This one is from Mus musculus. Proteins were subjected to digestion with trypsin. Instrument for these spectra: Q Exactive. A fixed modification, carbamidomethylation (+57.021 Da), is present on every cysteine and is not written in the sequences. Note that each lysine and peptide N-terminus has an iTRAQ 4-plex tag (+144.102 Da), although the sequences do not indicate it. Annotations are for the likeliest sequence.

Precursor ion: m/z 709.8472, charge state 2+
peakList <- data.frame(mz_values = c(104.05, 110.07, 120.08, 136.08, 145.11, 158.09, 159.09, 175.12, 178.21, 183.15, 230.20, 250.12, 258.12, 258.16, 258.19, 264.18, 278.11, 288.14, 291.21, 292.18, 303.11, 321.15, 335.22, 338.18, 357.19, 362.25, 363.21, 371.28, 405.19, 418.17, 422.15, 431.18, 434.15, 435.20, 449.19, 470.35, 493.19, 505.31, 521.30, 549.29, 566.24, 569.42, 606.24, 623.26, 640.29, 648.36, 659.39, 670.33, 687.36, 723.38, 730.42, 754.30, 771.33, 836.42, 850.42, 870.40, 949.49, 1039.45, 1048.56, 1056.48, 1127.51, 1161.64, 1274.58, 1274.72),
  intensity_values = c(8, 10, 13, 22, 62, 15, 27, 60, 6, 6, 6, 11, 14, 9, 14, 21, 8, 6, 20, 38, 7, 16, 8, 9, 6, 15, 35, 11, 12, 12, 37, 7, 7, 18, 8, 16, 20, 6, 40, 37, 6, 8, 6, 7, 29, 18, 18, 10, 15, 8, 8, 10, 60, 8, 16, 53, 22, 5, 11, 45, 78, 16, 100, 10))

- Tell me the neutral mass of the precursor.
  It comes to 1417.680 Da, via (m/z − 1.00728) × 2.

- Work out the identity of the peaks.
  {"175.12": "y1", "338.18": "y2", "640.29": "y5", "771.33": "y6", "870.40": "y7", "1056.48": "y8", "1127.51": "y9", "292.18": "b1", "363.21": "b2", "549.29": "b3", "648.36": "b4", "836.42": "b6", "158.09": "y1-NH3", "321.15": "y2-NH3", "435.20": "y3-NH3", "566.24": "y4-NH3", "623.26": "y5-NH3", "754.30": "y6-NH3", "1039.45": "y8-NH3", "264.18": "a1", "335.22": "a2", "521.30": "a3", "250.12": "int(NY-CO)", "258.12": "int(AW)", "278.11": "int(NY)", "288.14": "int(VMG)", "303.11": "int(GMN)", "357.19": "int(AWV)", "434.15": "int(MGMN)", "104.05": "imm M", "120.08": "imm F", "136.08": "imm Y", "159.09": "imm W", "145.11": "whole tag"}

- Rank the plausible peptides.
  FAWVMGMNYR (confident, 99%)

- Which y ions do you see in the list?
  y1, y2, y5, y6, y7, y8 and y9.